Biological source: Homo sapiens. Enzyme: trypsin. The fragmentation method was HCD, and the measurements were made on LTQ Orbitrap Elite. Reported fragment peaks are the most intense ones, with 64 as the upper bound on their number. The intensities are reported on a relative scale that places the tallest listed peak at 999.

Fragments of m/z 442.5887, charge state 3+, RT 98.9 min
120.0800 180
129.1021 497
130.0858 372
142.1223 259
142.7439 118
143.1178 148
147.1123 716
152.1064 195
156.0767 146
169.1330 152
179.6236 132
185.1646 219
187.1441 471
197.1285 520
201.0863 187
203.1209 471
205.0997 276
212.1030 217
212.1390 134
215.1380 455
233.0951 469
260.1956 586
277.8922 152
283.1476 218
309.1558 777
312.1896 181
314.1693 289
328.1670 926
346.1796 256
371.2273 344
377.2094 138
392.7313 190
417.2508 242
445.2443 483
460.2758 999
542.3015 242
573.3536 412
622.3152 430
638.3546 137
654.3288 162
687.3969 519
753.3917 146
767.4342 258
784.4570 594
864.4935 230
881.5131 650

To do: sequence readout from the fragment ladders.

The precursor appears at m/z 442.5887 with charge 3+; its neutral mass is 1324.744 Da.

The y series is read from the C-terminus and starts from water plus a proton (19.018):
y1 147.1123: +128.0945 = K
y2 260.1956: +113.0833 = L/I
y4 460.2758: +200.0802 = a gap (could be A + E, in either order)
y5 573.3536: +113.0778 = L/I
y6 687.3969: +114.0433 = N
y7 784.4570: +97.0601 = P
y8 881.5131: +97.0561 = P
From the last y ion up to MH+: 444.24 = a gap, not read here

b ions: N-terminus first, starting mass one proton (1.007):
b2 215.1380: +214.1307 = a gap (could be L/I + T, in either order)
b3 346.1796: +131.0416 = M
b4 445.2443: +99.0647 = V
b5 542.3015: +97.0572 = P
b7 753.3917: +211.0902 = a gap (could be N + P, in either order)

Partial sequence: [214.1307]MVPPNL[200.0802]LK. L is written for L/I.

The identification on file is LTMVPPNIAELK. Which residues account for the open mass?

214.1307 = LT (calculated 214.132)
200.0802 = AE (calculated 200.080)
Calculated mass 1324.742 Da; observed 1324.744 Da.

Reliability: 99%
Annotated peaks: 129.1021 y1-H2O | 130.0858 y1-NH3 | 147.1123 y1 | 187.1441 a2 | 197.1285 b2-H2O | 201.0863 int AE | 205.0997 int TM-CO | 212.1030 int PN | 215.1380 b2 | 233.0951 int TM | 260.1956 y2 | 309.1558 int PPN | 314.1693 int IAE | 328.1670 b3-H2O | 346.1796 b3 | 371.2273 y3-H2O | 392.7313 y7++ | 417.2508 a4 | 445.2443 b4 | 460.2758 y4 | 542.3015 b5 | 573.3536 y5 | 622.3152 int PPNIAE | 687.3969 y6 | 753.3917 b7 | 767.4342 y7-NH3 | 784.4570 y7 | 864.4935 y8-NH3 | 881.5131 y8